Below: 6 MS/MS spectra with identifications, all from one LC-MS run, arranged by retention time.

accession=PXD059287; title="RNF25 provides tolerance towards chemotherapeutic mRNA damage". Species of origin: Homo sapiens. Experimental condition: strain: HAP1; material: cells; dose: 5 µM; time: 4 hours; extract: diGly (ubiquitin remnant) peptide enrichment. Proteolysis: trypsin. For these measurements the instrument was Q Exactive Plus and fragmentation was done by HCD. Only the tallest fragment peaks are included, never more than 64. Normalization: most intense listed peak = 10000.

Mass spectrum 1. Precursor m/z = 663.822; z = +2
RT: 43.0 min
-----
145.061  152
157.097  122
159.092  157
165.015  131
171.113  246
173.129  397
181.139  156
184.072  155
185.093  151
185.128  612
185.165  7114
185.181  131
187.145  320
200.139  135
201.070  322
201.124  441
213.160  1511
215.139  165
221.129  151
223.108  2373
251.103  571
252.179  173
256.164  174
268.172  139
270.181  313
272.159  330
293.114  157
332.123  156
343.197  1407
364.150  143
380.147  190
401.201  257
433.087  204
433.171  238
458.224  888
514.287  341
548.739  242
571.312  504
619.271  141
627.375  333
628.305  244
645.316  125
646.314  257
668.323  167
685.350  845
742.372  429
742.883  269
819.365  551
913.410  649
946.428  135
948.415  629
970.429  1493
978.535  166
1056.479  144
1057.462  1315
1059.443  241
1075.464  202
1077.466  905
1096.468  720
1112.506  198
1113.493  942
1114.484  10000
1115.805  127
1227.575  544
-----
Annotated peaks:
- 185.128: y1
- 256.164: y2
- 343.197: y3
- 458.224: y4
- 571.312: y5
- 685.350: y6
- 913.410: y7
- 970.429: y8
- 1057.462: y9
- 1114.484: y10
- 1227.575: y11
- 213.160: b2
- 270.181: b3
- 668.323: y6-17
- 1096.468: y10-18
- 548.739: y10-18(2+)
- 185.165: a2
- 145.061: internal GS
- 171.113: internal IG
Proposed peptide: VIGSGC[+125.0477]NLDSAR[+10.0083]
Confidence in the match: 0.90

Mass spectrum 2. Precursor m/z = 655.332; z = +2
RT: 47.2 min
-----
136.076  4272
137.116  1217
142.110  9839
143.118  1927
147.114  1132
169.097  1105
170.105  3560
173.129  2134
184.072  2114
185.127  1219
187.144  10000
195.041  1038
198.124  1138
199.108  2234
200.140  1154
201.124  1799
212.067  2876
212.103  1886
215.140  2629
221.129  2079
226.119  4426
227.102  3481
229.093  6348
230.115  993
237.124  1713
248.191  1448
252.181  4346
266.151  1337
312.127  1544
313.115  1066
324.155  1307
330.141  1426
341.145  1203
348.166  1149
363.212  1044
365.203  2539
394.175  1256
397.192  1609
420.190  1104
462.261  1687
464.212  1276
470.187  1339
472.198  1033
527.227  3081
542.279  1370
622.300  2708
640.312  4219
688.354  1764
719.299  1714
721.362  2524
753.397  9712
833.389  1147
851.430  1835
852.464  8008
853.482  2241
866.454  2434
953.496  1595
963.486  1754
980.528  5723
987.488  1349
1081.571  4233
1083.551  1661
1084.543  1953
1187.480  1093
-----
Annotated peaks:
- 185.127: y1
- 527.227: y3
- 640.312: y4
- 753.397: y5
- 852.464: y6
- 980.528: y7
- 1081.571: y8
- 229.093: b2
- 330.141: b3
- 622.300: y4-18
- 212.067: b2-17
- 312.127: b3-18
- 313.115: b3-17
Proposed peptide: NNTQVLINC[+125.0477]R[+10.0083]
Confidence in the match: 0.90

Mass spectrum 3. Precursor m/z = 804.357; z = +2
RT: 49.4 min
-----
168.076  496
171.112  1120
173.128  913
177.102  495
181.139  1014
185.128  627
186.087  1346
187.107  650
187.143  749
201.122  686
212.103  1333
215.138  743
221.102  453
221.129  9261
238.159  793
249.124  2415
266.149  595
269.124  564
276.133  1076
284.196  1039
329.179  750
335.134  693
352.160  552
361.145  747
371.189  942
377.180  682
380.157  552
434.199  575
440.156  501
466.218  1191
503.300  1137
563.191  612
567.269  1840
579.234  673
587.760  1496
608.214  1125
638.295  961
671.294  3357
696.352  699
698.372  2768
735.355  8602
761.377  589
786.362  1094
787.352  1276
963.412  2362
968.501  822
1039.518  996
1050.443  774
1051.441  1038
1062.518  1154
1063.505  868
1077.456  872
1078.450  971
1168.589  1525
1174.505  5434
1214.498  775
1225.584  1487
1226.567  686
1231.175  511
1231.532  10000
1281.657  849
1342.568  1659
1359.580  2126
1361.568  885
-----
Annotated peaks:
- 181.139: y1
- 238.159: y2
- 466.218: y3
- 567.269: y4
- 638.295: y5
- 735.355: y6
- 963.412: y7
- 1077.456: y8
- 1174.505: y9
- 587.760: y9(2+)
- 1231.532: y10
- 1359.580: y11
- 249.124: b2
- 377.180: b3
- 434.199: b4
- 1214.498: y10-17
- 1342.568: y11-17
- 671.294: y11-18(2+)
- 221.129: a2
- 186.087: internal QG
- 212.103: internal PN
- 269.124: internal GPN
- 276.133: internal FQ
- 1078.450: y8 M+1
Proposed peptide: TFQGPNC[+125.0477]PATC[+125.0477]GR[+6.0201]
Confidence in the match: 0.90

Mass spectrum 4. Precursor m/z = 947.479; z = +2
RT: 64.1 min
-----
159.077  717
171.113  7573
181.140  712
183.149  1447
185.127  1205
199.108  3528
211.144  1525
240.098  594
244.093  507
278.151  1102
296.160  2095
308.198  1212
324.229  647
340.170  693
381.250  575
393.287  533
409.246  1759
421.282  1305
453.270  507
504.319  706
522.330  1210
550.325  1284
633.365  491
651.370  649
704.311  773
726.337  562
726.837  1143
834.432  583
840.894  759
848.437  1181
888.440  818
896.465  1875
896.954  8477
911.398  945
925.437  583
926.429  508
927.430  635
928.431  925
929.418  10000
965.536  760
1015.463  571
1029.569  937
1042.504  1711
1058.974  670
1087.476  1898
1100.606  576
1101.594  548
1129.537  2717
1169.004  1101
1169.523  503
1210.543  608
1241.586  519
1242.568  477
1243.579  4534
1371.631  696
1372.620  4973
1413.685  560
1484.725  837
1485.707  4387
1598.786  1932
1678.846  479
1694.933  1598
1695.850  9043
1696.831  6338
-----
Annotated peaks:
- 185.127: y1
- 704.311: y4
- 929.418: y6
- 1042.504: y7
- 1129.537: y8
- 1243.579: y9
- 1372.620: y10
- 1485.707: y11
- 1598.786: y12
- 1695.850: y13
- 848.437: y13(2+)
- 896.954: y14(2+)
- 199.108: b2
- 296.160: b3
- 409.246: b4
- 522.330: b5
- 651.370: b6
- 965.536: b9
- 888.440: y14-17(2+)
- 278.151: b3-18
- 504.319: b5-18
- 633.365: b6-18
- 834.432: b8-18
- 171.113: a2
- 381.250: a4
- 183.149: internal PL-28
- 211.144: internal PL
- 244.093: internal EN
- 308.198: internal PPL
- 324.229: internal PLL
- 421.282: internal PPLL
- 453.270: internal PLLE
- 550.325: internal PPLLE
Proposed peptide: TPPLLENSLPQC[+125.0477]YQR[+10.0083]
Confidence in the match: 0.90

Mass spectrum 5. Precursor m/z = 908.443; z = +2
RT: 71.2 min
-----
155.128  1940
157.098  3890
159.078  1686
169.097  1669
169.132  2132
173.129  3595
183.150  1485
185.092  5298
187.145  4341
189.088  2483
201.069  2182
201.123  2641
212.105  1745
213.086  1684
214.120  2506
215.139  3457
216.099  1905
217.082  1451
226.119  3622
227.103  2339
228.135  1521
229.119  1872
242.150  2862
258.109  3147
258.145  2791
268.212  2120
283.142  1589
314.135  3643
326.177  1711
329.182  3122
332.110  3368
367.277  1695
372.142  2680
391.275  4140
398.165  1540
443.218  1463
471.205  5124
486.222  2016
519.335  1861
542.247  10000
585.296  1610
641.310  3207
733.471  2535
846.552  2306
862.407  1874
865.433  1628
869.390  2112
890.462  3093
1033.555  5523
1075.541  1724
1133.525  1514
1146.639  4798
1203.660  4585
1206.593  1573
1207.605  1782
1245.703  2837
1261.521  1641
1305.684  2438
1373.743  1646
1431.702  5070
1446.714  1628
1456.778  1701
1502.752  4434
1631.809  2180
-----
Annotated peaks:
- 391.275: y3
- 519.335: y4
- 733.471: y6
- 846.552: y7
- 1203.660: y9
- 1431.702: y10
- 1502.752: y11
- 1631.809: y12
- 185.092: b2
- 314.135: b3
- 157.098: a2
Proposed peptide: SPEAC[+125.0477]C[+125.0477]ELTLQPLR[+6.0201]
Confidence in the match: 0.90

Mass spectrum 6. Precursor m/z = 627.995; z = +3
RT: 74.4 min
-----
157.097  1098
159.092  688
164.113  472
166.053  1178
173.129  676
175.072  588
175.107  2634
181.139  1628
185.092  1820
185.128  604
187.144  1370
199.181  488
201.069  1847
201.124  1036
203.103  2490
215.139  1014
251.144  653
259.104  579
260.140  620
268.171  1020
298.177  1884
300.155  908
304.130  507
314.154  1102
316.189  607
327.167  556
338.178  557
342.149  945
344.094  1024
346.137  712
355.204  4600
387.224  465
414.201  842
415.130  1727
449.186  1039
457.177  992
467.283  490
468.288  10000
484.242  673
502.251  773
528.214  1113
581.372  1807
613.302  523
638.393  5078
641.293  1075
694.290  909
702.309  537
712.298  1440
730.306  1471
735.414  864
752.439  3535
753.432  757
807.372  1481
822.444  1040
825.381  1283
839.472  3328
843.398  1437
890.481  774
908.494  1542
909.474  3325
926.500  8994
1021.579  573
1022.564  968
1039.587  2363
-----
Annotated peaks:
- 181.139: y1
- 268.171: y2
- 355.204: y3
- 468.288: y4
- 581.372: y5
- 638.393: y6
- 752.439: y7
- 839.472: y8
- 926.500: y9
- 1039.587: y10
- 203.103: b2
- 316.189: b3
- 387.224: b4
- 502.251: b5
- 730.306: b6
- 843.398: b7
- 164.113: y1-17
- 251.144: y2-17
- 338.178: y3-17
- 735.414: y7-17
- 822.444: y8-17
- 908.494: y9-18
- 909.474: y9-17
- 1021.579: y10-18
- 1022.564: y10-17
- 185.092: b2-18
- 298.177: b3-18
- 484.242: b5-18
- 712.298: b6-18
- 825.381: b7-18
- 175.107: a2
- 702.309: a6
- 173.129: internal IS-28
- 175.072: internal SS
- 185.128: internal LA
- 187.144: internal TL-28
- 201.124: internal IS
- 215.139: internal TL
- 259.104: internal SNG
- 300.155: internal LAD
- 314.154: internal C[+125.0477]L-28
- 342.149: internal C[+125.0477]L
- 344.094: internal DC[+125.0477]
- 346.137: internal SSNG
- 415.130: internal ADC[+125.0477]
- 457.177: internal DC[+125.0477]L
- 528.214: internal LADC[+125.0477]
Proposed peptide: TTLADC[+125.0477]LISSNGIISSR[+6.0201]
Confidence in the match: 0.90